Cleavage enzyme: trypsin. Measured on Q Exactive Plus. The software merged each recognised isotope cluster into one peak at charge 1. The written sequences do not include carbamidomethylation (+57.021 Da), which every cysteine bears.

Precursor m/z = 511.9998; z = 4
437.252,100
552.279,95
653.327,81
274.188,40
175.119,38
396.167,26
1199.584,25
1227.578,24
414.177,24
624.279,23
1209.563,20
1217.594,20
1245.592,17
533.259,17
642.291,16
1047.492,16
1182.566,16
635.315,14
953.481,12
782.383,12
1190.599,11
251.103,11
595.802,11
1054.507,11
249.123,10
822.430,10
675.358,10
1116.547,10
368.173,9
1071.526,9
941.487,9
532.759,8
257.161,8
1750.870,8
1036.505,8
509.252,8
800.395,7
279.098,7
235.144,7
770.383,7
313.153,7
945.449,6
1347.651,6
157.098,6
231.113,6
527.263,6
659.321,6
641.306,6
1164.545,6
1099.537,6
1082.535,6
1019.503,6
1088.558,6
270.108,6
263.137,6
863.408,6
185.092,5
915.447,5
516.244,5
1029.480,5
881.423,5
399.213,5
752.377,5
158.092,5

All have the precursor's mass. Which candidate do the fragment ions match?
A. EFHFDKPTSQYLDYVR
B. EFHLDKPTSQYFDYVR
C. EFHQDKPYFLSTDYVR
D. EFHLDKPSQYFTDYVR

(D)
Tally of matched b and y ions: 5 for A, 8 for B, 7 for C and 12 for D.

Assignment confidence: 99%
Ion assignments:
int PS-CO	157.098
y1-NH3	158.092
y1	175.119
int PS	185.092
int YV-CO	235.144
a2	249.123
int DY-CO	251.103
y2-NH3	257.161
int YV	263.137
y2	274.188
int DY	279.098
int PSQ	313.153
b3-H2O	396.167
b3	414.177
y3	437.252
b4-H2O	509.252
b4	527.263
b9-H2O(2+)	532.759
b9-NH3(2+)	533.259
y4	552.279
b5-H2O	624.279
y5-H2O	635.315
b5	642.291
y5	653.327
b6-H2O	752.377
b6	770.383
y6-H2O	782.383
y6	800.395
y7-H2O	945.449
b9	1082.535
a10	1217.594
b10-H2O	1227.578
b10	1245.592
y14-H2O	1750.870